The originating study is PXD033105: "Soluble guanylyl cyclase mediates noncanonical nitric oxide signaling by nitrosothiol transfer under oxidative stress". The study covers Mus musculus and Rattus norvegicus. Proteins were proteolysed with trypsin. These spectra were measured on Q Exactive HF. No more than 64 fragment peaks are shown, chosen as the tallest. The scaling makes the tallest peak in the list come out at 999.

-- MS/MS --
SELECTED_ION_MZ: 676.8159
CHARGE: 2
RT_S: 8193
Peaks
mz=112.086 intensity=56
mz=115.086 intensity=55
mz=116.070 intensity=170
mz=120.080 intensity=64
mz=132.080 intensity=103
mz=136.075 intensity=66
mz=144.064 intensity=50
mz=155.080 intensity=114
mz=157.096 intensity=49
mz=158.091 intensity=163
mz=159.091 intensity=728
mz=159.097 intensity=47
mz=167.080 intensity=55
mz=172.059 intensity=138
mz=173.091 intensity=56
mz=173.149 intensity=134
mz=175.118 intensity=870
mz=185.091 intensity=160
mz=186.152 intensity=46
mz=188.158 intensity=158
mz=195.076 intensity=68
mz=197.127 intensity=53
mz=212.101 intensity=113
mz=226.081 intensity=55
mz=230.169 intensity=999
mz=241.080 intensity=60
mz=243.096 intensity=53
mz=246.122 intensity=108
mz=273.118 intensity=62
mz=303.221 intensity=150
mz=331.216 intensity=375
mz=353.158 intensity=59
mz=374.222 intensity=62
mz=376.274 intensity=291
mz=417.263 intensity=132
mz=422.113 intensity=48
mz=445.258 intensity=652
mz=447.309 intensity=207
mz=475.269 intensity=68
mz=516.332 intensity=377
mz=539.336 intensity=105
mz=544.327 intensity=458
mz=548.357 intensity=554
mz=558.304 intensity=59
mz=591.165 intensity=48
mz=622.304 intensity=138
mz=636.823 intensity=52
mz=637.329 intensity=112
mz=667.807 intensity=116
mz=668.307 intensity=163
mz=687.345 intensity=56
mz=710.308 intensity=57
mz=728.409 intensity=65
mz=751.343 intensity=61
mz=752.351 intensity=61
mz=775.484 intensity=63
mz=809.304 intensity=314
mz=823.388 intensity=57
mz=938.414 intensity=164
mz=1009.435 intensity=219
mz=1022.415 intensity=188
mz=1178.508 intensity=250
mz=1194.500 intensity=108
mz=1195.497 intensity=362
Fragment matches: tag ion 230.169, y1 175.118, W immonium 159.091, b2 445.258, b3 544.327, a3 516.332, b1 331.216, y6 809.304, b8 1178.508, y8 1022.415, precursor-NH3^2 668.307, y1-NH3 158.091, int. PS 185.091, a1 303.221, a2 417.263, precursor-H2O^2 667.807, b5 728.409, y2-NH3 273.118, R-NH3 immonium 112.086, int. PS-H2O 167.080, int. VP 197.127, int. PS-CO 157.096, y3-NH3 422.113
Leading candidate: (tmt)-TNVPSWC(mmts)DR
Chance of being right: 98%
Modifications: a TMT 6/10/11-plex tag on the N-terminus and methylthio (MMTS) blocking on C7
Elemental formula: C54[13C]4H90N15[15N]O17S2
Monoisotopic mass: 1351.6216 Da
Precursor error: -3.2 ppm
Explained intensity: 58%
Cleavages seen: 5 of 8
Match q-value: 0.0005
Residues the ladder does not order: P4-S5, W6-D8
Another precursor seems to contribute: (tmt)-GSTM(ox)EEELENITAK(tmt) [z=3] - b2 374.222, y1 376.274, y2 447.309, b3 475.269, y3 548.357, b4 622.304, b5 751.343, y5 775.484, b7 1009.435